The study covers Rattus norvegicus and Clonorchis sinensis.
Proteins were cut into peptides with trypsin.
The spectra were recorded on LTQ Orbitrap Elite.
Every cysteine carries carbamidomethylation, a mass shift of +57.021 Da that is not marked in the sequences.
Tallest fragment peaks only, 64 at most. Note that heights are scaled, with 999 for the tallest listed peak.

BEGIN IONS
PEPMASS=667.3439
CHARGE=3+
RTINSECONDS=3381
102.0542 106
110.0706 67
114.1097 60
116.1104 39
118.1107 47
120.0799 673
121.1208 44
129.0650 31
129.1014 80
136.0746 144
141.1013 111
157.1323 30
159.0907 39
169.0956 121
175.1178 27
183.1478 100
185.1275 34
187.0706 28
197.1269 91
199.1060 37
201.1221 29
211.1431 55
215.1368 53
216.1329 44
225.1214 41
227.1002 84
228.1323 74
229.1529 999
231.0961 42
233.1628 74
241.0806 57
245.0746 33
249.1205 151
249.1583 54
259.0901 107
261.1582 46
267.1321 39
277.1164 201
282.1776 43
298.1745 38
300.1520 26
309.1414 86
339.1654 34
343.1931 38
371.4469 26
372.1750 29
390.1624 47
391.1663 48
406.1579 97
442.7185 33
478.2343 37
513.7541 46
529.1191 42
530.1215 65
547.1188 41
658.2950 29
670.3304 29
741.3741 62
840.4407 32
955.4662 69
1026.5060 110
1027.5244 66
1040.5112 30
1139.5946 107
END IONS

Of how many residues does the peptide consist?
It has 18 residues.

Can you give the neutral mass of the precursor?
The expression (m/z − 1.00728) × 3 evaluates to 1999.010 Da.

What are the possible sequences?
APLSKDEVDALFEELNPL
Match probability: 0.99

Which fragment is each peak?
- imm. E, 102.0542
- imm. F, 120.0799
- a2, 141.1013
- int(AL-CO), 157.1323
- b2, 169.0956
- int(AL), 185.1275
- int(DA), 187.0706
- int(LS), 201.1221
- y2-H2O, 211.1431
- int(SK), 216.1329
- int(LN), 228.1323
- y2, 229.1529
- int(EE-CO), 231.0961
- int(LF-CO), 233.1628
- int(EE-H2O), 241.0806
- int(DE), 245.0746
- int(FE-CO), 249.1205
- b5++, 249.1583
- int(EE), 259.0901
- int(LF), 261.1582
- int(FE), 277.1164
- b3, 282.1776
- int(PLS), 298.1745
- int(DAL), 300.1520
- y3, 343.1931
- int(EEL), 372.1750
- int(FEE), 406.1579
- b9++, 478.2343
- b10++, 513.7541
- b7, 741.3741
- b8, 840.4407
- b9, 955.4662
- b10, 1026.5060
- y9-H2O, 1027.5244
- b11, 1139.5946